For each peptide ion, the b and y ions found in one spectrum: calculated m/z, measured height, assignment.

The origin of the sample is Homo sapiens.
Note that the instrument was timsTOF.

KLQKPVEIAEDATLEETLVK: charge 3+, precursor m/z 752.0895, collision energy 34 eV
568.837 0.77 = b10(2+)
589.356 0.84 = y5
661.869 1.00 = b12(2+)
823.504 0.10 = b7
831.482 0.25 = y7
932.530 0.32 = y8
1003.567 0.26 = y9
1118.594 0.10 = y10

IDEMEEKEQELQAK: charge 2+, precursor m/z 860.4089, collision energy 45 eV
358.161 0.52 = b3
459.293 0.55 = y4
489.201 0.56 = b4
588.335 0.51 = y5
618.244 0.54 = b5
716.394 0.65 = y6
747.287 0.73 = b6
845.436 0.47 = y7
973.531 0.53 = y8
1004.424 1.00 = b8
1102.574 0.58 = y9
1261.525 0.30 = b10
1362.657 0.92 = y11
1374.609 0.22 = b11

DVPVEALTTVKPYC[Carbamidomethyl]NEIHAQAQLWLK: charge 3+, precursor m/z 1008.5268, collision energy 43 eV
312.155 0.91 = b3
446.276 0.89 = y3
540.266 0.25 = b5
547.809 1.00 = y9(2+)
611.304 0.80 = b6
724.388 0.55 = b7
935.967 0.85 = y15(2+)
957.552 0.26 = y8
1150.596 0.64 = y19(2+)
1242.657 0.81 = y21(2+)
1307.178 0.12 = y22(2+)